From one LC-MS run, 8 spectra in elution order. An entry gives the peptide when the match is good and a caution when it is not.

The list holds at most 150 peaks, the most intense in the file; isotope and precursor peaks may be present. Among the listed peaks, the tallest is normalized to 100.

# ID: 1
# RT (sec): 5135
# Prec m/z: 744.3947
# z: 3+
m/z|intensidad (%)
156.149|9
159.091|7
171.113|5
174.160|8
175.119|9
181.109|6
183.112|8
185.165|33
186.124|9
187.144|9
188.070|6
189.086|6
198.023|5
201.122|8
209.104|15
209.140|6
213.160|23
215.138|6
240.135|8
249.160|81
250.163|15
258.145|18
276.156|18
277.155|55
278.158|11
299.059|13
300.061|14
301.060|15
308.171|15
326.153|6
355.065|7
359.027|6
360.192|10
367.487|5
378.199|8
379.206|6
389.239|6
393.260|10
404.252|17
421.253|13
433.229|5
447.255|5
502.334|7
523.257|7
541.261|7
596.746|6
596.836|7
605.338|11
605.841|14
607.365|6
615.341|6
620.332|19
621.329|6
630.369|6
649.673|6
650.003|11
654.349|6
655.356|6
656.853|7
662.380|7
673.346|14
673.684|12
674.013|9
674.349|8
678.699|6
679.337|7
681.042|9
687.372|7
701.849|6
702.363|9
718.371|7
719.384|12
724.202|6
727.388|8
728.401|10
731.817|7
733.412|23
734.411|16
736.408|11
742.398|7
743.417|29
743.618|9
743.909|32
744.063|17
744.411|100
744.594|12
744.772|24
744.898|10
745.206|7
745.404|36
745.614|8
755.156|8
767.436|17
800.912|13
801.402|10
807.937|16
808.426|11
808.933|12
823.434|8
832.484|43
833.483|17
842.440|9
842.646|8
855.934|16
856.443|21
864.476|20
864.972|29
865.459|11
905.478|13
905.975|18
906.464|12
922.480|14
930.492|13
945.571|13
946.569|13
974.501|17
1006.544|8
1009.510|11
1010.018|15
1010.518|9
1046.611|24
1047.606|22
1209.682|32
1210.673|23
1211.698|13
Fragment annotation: 159.091 imm. W, 185.165 a2, 213.160 b2, 258.145 y2-18, 276.156 y2, 389.239 y3, 393.260 a4, 421.253 b4, 607.365 b6, 673.346 y16(3+), 673.684 y16(3+)+i, 674.013 y16(3+)+2i, 674.349 y16(3+)+3i, 719.384 y11(2+), 744.063 precursor(3+), 767.436 y6, 800.912 b13(2+), 855.934 y13(2+), 856.443 y13(2+)+i, 905.478 y14(2+), 905.975 y14(2+)+i, 922.480 b8, 930.492 y7, 1009.510 y16(2+), 1010.018 y16(2+)+i, 1010.518 y16(2+)+2i
Interpretation: LVAHVSWELQHYHQLLEK selected as M+1
Confidence: 80%
Lower-ranked matches: LVAHVSWELQ(+0.98)HYHQLLEK (confidence 10%)

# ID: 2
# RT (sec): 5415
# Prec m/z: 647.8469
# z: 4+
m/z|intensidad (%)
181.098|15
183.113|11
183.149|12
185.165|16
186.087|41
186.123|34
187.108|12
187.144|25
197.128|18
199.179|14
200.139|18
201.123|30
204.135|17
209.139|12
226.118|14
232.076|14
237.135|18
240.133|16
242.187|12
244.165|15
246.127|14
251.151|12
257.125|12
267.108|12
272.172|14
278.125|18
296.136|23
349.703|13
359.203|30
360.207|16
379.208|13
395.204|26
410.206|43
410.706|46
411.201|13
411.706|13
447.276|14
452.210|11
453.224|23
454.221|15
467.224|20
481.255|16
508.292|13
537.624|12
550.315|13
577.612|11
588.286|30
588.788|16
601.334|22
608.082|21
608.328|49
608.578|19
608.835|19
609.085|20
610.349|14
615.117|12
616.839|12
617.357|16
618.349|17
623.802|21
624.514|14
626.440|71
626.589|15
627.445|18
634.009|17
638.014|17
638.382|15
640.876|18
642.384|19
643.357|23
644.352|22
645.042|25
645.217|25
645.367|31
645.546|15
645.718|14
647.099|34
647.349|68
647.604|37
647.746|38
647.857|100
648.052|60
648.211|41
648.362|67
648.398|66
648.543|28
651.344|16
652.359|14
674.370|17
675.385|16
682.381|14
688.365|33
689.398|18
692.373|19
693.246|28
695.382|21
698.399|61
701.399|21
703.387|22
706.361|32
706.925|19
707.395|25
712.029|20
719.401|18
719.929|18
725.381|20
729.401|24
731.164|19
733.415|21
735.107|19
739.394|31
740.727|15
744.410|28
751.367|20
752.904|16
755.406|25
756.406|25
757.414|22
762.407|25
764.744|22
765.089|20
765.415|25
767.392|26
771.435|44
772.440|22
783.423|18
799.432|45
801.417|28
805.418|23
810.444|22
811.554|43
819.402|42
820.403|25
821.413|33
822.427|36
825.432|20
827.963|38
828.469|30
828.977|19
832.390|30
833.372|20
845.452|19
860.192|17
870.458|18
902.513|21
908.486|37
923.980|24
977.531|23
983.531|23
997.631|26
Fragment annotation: 187.144 y3(2+), 242.187 y2-18, 278.125 b3-18, 296.136 b3, 379.208 internal-IQH, 395.204 b4, 467.224 b8(2+), 508.292 b5, 588.286 b10(2+), 588.788 b10(2+)+i, 608.082 y20(4+), 608.328 y20(4+)+i, 608.578 y20(4+)+2i, 623.802 b11(2+), 626.440 y5, 627.445 y5+i, 647.604 precursor(4+), 647.857 precursor(4+)+i, 651.344 y16(3+), 698.399 y12-17(2+), 706.925 y12(2+), 751.367 b13-18(2+), 755.406 b7-18, 756.406 b7-18+i, 757.414 b7-18+2i, 764.744 y19(3+), 771.435 y13(2+), 810.444 y20(3+), 811.554 y7, 827.963 y14(2+), 828.469 y14(2+)+i, 828.977 y14(2+)+2i, 997.631 y8
Interpretation: ASHVIQHC(+57.02)LEAWSAWGKPRLLK selected as M+1
Confidence: 99%
Bonds covered: 13 of 21 | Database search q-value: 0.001 | Order not fixed by the main ion series: A1-S2, H7-C8, W12-A14, G16-K17, P18-R19, L20-K22

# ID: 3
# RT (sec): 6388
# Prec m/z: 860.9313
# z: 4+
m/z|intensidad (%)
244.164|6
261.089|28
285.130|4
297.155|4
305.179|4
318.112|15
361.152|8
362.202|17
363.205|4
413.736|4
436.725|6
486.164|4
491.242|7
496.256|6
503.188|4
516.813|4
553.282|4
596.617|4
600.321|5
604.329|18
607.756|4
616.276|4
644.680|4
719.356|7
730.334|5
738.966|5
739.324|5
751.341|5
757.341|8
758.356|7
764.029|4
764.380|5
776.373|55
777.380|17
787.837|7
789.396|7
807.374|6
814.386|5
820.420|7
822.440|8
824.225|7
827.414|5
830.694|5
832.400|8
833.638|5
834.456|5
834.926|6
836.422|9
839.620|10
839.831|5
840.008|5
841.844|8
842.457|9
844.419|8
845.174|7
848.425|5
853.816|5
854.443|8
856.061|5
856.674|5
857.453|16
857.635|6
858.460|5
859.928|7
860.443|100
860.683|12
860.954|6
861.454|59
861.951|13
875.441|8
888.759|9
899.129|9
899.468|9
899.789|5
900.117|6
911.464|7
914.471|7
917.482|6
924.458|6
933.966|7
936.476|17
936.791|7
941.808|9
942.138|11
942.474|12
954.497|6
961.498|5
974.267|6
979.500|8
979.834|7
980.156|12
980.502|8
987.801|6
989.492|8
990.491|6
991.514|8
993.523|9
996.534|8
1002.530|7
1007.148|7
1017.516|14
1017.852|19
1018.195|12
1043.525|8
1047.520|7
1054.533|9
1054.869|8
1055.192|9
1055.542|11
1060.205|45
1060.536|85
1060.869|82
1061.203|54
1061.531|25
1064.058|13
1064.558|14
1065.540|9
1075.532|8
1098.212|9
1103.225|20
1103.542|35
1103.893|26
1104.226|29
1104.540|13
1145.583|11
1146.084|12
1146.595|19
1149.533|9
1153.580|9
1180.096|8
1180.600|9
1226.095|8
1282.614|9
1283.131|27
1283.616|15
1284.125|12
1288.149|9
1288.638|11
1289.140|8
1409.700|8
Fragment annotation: 261.089 b2, 305.179 y3, 318.112 b3, 362.202 y4, 363.205 y4+i, 486.164 b5-17, 491.242 y5, 503.188 b5, 604.329 y6, 616.276 b6, 719.356 y7, 758.356 y8-18, 776.373 y8, 777.380 y8+i, 832.400 y16-17(2+), 875.441 y9, 899.129 y24(3+), 899.468 y24(3+)+i, 936.476 b16(2+), 941.808 y25(3+), 942.138 y25(3+)+i, 942.474 y25(3+)+2i, 979.500 y26(3+), 979.834 y26(3+)+i, 989.492 y10, 990.491 y10+i, 1017.516 y27(3+), 1017.852 y27(3+)+i, 1055.542 b19-17(2+), 1060.205 y29(3+), 1060.536 y29(3+)+i, 1060.869 y29(3+)+2i, 1061.203 y29(3+)+3i, 1064.058 b19(2+), 1064.558 b19(2+)+i, 1098.212 b30(3+), 1103.225 y30(3+), 1145.583 b20(2+), 1146.084 b20(2+)+i, 1146.595 b20(2+)+2i, 1149.533 y11, 1282.614 b22(2+)
Interpretation: MEGANIQPNRVTYQRLIAAYC(+57.02)NVGDIEGASK selected as M+2
Confidence: 98%
Bonds covered: 19 of 30 | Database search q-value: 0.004 | Order not fixed by the main ion series: P8-L16, I17-A19, A29-S30

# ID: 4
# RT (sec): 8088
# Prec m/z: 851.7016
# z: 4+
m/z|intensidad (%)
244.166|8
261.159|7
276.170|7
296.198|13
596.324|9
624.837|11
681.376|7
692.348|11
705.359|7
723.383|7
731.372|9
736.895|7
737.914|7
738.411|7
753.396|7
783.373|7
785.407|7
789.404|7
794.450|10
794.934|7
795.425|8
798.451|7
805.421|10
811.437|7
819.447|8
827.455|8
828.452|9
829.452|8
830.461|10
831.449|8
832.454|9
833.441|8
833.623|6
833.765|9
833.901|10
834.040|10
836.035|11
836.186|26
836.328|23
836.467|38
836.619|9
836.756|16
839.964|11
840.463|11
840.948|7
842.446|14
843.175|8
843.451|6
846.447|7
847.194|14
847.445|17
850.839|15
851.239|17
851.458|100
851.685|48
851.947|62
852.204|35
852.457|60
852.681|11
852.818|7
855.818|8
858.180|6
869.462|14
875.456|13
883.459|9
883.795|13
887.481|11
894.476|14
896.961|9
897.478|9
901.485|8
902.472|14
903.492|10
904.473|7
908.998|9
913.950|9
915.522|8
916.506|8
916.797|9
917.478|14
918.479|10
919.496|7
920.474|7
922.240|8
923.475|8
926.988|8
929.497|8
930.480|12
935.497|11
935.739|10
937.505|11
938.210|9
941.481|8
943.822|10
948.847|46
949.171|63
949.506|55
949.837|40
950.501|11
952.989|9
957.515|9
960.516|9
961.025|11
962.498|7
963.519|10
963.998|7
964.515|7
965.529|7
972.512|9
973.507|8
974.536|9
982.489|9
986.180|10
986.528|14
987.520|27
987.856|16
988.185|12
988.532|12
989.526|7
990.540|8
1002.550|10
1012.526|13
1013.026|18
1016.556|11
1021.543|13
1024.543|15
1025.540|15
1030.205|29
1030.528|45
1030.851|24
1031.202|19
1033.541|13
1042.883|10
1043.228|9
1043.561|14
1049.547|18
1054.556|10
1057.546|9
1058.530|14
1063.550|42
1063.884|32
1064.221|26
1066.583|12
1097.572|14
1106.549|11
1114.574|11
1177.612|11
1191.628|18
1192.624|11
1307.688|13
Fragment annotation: 596.324 y11(2+), 624.837 b11(2+), 681.376 y13(2+), 692.348 b6, 737.914 y14(2+), 738.411 y14(2+)+i, 785.407 y22(3+), 789.404 b7, 805.421 b14(2+), 831.449 y16-17(2+), 839.964 y16(2+), 840.463 y16(2+)+i, 847.194 precursor-17(4+), 847.445 precursor-17(4+)+i, 897.478 y17(2+), 902.472 b8, 904.473 y25(3+), 952.989 y18-18(2+), 1012.526 y19(2+), 1013.026 y19(2+)+i, 1021.543 a9, 1049.547 b9, 1097.572 b20-18(2+), 1106.549 b20(2+), 1177.612 y22(2+), 1191.628 y11, 1192.624 y11+i, 1307.688 y24(2+)
Interpretation: DTYGVRPLFKAMTEDGFLAVC(+57.02)SEAKGLVSLK selected as M+1
Confidence: 70%

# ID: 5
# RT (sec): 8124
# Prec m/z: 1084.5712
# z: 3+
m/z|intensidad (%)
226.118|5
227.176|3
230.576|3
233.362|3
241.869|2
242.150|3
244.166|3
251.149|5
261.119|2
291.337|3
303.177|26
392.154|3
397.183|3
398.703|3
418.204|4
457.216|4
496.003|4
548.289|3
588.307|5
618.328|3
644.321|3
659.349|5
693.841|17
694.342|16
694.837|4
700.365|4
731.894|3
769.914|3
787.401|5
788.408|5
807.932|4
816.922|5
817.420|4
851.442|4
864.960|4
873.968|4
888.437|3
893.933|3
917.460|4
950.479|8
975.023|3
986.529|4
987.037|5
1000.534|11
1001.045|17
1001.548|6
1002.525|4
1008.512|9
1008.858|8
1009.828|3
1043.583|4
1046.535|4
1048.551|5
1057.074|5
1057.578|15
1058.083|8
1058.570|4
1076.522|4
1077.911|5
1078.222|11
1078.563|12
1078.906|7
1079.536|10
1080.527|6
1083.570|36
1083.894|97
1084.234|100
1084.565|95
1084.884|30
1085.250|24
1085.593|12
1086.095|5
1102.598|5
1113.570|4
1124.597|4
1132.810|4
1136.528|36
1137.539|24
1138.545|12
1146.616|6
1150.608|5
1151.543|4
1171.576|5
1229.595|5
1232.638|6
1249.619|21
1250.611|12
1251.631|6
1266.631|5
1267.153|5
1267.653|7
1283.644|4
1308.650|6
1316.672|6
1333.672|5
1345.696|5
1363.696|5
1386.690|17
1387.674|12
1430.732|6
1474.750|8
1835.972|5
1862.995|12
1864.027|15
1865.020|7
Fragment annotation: 227.176 b2, 242.150 internal-AAV, 303.177 y3, 392.154 internal-YNN, 418.204 y4, 588.307 y6, 618.328 b5, 659.349 y7, 693.841 y13(2+), 694.342 y13(2+)+i, 700.365 b6-17, 731.894 b13(2+), 787.401 y8, 788.408 y8+i, 816.922 b15-18(2+), 817.420 b15-18(2+)+i, 873.968 b16-17(2+), 950.479 y9, 1000.534 b18(2+), 1048.551 b19-17(2+), 1057.074 b19(2+), 1057.578 b19(2+)+i, 1058.083 b19(2+)+2i, 1083.570 precursor(3+), 1136.528 y11, 1137.539 y11+i, 1138.545 y11+2i, 1249.619 y12, 1250.611 y12+i, 1266.631 y24(2+), 1386.690 y13, 1862.995 b17
Interpretation: LLYNNVSNFGRLASTLVHLGEYQAAVDGAR selected as M+3
Confidence: 70%
Lower-ranked matches: LLYNNVSN(+0.98)FGRLASTLVHLGEYQAAVDGAR selected as M+2 (confidence 20%)

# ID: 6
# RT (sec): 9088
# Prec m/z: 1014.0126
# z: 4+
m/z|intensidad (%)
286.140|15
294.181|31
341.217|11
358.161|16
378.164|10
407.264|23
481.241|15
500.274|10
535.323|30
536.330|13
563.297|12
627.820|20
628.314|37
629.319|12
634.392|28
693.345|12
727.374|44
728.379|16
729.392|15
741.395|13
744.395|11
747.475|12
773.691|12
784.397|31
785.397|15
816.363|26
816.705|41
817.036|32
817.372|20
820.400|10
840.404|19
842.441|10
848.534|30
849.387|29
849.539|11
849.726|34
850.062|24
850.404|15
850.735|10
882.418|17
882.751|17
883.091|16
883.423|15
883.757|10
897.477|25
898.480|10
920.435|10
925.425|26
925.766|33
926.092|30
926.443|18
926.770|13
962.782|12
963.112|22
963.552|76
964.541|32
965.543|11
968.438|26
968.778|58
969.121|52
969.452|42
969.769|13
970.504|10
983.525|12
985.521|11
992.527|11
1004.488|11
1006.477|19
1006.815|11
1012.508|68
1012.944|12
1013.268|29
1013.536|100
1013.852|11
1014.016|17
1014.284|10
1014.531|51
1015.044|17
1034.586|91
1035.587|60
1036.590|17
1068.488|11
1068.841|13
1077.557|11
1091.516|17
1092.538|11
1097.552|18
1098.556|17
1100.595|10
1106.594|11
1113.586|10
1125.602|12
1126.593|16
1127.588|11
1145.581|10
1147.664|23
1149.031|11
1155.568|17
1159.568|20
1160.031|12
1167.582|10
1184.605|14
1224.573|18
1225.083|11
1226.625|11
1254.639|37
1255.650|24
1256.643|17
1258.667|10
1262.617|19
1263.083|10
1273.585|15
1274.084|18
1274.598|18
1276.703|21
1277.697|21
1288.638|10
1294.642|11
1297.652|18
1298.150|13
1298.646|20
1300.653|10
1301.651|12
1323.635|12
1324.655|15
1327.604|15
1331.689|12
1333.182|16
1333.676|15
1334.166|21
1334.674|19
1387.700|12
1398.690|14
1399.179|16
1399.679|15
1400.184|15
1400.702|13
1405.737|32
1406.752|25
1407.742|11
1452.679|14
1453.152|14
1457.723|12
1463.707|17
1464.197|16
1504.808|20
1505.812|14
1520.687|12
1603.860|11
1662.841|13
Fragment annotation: 286.140 internal-GLD, 294.181 y2, 341.217 internal-LVQ, 358.161 internal-DIE, 378.164 internal-TEF, 407.264 y3, 481.241 b4, 535.323 y4, 536.330 y4+i, 563.297 b10(2+), 627.820 b11(2+), 628.314 b5, 629.319 b5+i, 634.392 y5, 693.345 b12(2+), 727.374 b6, 728.379 b6+i, 744.395 y13-17(2+), 747.475 y6, 784.397 b7, 785.397 b7+i, 816.363 b20(3+), 816.705 b20(3+)+i, 817.036 b20(3+)+2i, 817.372 b20(3+)+3i, 848.534 y7, 849.387 b21(3+), 849.539 y7+i, 849.726 b21(3+)+i, 850.062 b21(3+)+2i, 850.404 b21(3+)+3i, 882.418 b22(3+), 882.751 b22(3+)+i, 883.091 b22(3+)+2i, 883.423 b22(3+)+3i, 897.477 b8, 898.480 b8+i, 925.425 b23(3+), 925.766 b23(3+)+i, 926.092 b23(3+)+2i, 963.552 y8, 968.438 b24(3+), 968.778 b24(3+)+i, 1034.586 y9, 1035.587 y9+i, 1036.590 y9+2i, 1125.602 b10, 1147.664 y10, 1254.639 b11, 1255.650 b11+i, 1256.643 b11+2i, 1273.585 b21(2+), 1274.084 b21(2+)+i, 1276.703 y11, 1277.697 y11+i, 1288.638 y21-18(2+), 1297.652 y21(2+), 1298.150 y21(2+)+i, 1298.646 y21(2+)+2i, 1324.655 y22-17(2+), 1333.182 y22(2+), 1333.676 y22(2+)+i, 1334.166 y22(2+)+2i, 1334.674 y22(2+)+3i, 1398.690 y23(2+), 1399.179 y23(2+)+i, 1399.679 y23(2+)+2i, 1400.184 y23(2+)+3i, 1405.737 y12, 1406.752 y12+i, 1504.808 y13, 1505.812 y13+i, 1603.860 y14
Interpretation: HLTEFVGLDIEMAFNYHYHEVVEEIADTLVQIFK selected as M+3
Confidence: 98%
Bonds covered: 22 of 33 | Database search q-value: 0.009 | Order not fixed by the main ion series: H1-E4, D9-I10, F14-E20, F33-K34

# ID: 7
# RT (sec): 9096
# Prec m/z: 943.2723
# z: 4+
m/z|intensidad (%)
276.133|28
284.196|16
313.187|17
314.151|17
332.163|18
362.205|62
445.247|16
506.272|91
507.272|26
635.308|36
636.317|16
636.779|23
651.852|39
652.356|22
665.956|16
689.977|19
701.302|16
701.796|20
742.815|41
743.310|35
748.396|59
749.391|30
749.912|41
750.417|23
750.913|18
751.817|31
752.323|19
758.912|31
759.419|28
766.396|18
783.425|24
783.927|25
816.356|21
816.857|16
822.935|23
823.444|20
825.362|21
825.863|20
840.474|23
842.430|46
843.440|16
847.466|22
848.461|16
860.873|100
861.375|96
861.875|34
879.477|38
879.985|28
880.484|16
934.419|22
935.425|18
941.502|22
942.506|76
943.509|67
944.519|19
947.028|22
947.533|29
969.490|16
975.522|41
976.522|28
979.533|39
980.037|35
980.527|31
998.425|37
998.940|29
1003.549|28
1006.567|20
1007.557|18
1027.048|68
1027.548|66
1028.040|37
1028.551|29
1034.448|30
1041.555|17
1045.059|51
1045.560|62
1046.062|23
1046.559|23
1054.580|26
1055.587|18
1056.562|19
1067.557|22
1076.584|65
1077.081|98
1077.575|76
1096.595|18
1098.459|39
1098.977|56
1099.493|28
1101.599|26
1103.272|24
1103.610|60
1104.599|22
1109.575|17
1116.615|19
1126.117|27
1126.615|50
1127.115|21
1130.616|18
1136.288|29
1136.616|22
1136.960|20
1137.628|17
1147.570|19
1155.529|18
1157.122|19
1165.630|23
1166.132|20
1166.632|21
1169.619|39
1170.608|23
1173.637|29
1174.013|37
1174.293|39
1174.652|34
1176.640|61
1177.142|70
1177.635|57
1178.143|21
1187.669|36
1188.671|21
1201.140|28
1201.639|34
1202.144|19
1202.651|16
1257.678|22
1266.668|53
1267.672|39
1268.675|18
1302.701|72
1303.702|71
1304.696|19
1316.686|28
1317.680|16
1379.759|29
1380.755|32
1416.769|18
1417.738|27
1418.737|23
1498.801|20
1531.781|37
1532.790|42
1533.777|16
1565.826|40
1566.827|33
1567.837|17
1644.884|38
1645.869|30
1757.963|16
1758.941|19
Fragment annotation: 362.205 b3, 506.272 y4, 507.272 y4+i, 635.308 y5, 636.317 y5+i, 651.852 b12(2+), 652.356 b12(2+)+i, 748.396 y6, 749.912 b14-18(2+), 750.417 b14-18(2+)+i, 750.913 b14-18(2+)+2i, 758.912 b14(2+), 759.419 b14(2+)+i, 783.425 y12(2+), 783.927 y12(2+)+i, 847.466 y7, 880.484 y30(4+), 947.028 y15(2+), 947.533 y15(2+)+i, 975.522 y8, 976.522 y8+i, 979.533 b18-18(2+), 980.037 b18-18(2+)+i, 1003.549 b9, 1027.048 y16(2+), 1027.548 y16(2+)+i, 1045.059 b19(2+), 1045.560 b19(2+)+i, 1046.062 b19(2+)+2i, 1046.559 b19(2+)+3i, 1067.557 y17-18(2+), 1076.584 y17(2+), 1077.081 y17(2+)+i, 1077.575 y17(2+)+2i, 1101.599 b20(2+), 1103.610 y9, 1116.615 b10, 1126.117 y18(2+), 1126.615 y18(2+)+i, 1127.115 y18(2+)+2i, 1173.637 y30(3+), 1176.640 y19(2+), 1177.142 y19(2+)+i, 1177.635 y19(2+)+2i, 1178.143 y19(2+)+3i, 1187.669 b11, 1188.671 b11+i, 1266.668 y10, 1267.672 y10+i, 1268.675 y10+2i, 1302.701 b12, 1303.702 b12+i, 1304.696 b12+2i, 1379.759 y11, 1380.755 y11+i, 1498.801 b14-18, 1565.826 y12, 1566.827 y12+i, 1567.837 y12+2i, 1644.884 y28-18(2+)
Interpretation: TFLVGERVTLADITVVC(+57.02)TLLWLYKQVLEPSFR selected as M+3
Confidence: 99%
Bonds covered: 21 of 31 | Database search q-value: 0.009 | Order not fixed by the main ion series: T1-F2, V4-T9, T18-L19, P29-R32

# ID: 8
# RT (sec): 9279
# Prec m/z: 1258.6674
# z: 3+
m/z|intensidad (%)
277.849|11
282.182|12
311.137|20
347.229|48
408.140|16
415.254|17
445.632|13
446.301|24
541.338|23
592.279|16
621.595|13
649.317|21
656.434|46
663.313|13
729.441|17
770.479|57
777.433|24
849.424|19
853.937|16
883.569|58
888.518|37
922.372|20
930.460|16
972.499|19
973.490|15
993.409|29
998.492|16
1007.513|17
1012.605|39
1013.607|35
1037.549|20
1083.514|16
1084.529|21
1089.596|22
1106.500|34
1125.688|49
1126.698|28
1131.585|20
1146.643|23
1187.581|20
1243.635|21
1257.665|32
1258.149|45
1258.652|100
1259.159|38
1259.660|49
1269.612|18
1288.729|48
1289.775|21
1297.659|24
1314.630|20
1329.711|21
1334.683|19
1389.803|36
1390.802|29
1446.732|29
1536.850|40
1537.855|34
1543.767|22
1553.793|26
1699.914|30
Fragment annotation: 347.229 y3, 408.140 internal-YED, 446.301 y4, 541.338 b5, 656.434 y6, 770.479 y7, 777.433 b14(2+), 883.569 y8, 888.518 b8, 1012.605 y9, 1013.607 y9+i, 1037.549 b18(2+), 1125.688 y10, 1126.698 y10+i, 1288.729 y11, 1389.803 y12, 1390.802 y12+i, 1536.850 y13, 1537.855 y13+i, 1699.914 y14
Interpretation: KEVLASFISGLFNFYEDLYFTYLEINPLVVTK selected as M+1
Confidence: 90%
Bonds covered: 14 of 31 | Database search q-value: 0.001 | Order not fixed by the main ion series: K1-A5, S6-I8, S9-F14, Y15-L18, P27-L28, V30-K32

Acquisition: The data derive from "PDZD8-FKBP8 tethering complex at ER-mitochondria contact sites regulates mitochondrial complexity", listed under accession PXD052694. The sample originates from Mus musculus. Sample conditions: strain: Neuro2a; material: cells; genotype: Pdzd8-V5-TurboID knock-in; treatment: biotin; dose: 50 µM; time: 30 min; medium: DMEM complete; extract: streptavidin-enriched biotinylated peptides. Digestion of the proteins employed trypsin. MS used: Q Exactive.